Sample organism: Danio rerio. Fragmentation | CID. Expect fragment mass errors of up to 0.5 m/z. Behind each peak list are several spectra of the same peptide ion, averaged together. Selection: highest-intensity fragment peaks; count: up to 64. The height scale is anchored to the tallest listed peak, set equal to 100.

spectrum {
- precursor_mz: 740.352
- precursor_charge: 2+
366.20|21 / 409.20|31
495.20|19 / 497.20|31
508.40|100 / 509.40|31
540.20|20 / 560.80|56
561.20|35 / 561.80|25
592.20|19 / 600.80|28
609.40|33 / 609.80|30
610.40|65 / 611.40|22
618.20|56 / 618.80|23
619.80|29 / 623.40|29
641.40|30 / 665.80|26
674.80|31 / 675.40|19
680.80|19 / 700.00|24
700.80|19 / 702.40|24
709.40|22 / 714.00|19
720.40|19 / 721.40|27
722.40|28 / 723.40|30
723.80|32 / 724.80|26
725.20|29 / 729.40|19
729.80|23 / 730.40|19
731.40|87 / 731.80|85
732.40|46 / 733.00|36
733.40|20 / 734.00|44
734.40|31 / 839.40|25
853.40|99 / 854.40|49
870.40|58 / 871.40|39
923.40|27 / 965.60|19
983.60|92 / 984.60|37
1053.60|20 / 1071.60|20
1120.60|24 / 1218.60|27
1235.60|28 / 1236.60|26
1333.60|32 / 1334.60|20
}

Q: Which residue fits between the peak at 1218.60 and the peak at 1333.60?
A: A difference of 115.00 is observed; it matches aspartate (D), residue mass 115.03.

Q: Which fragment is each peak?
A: {"409.20": "y_3", "497.20": "b_4", "540.20": "y_4", "560.80": "y_9^2", "592.20": "b_5-H2O", "610.40": "b_5", "611.40": "b_5 isotope", "618.20": "y_10^2", "641.40": "y_5", "674.80": "y_11^2", "720.40": "b_6-H2O", "721.40": "b_6-NH3", "731.40": "parent-H2O^2", "839.40": "b_7", "870.40": "y_7", "871.40": "y_7 isotope", "923.40": "b_8-NH3", "983.60": "y_8", "984.60": "y_8 isotope", "1071.60": "b_9", "1120.60": "y_9", "1218.60": "b_10", "1235.60": "y_10", "1236.60": "y_10 isotope", "1333.60": "b_11", "1334.60": "b_11 isotope"}

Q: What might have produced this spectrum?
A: MIDHLQTTMFDK
Estimated probability: 99%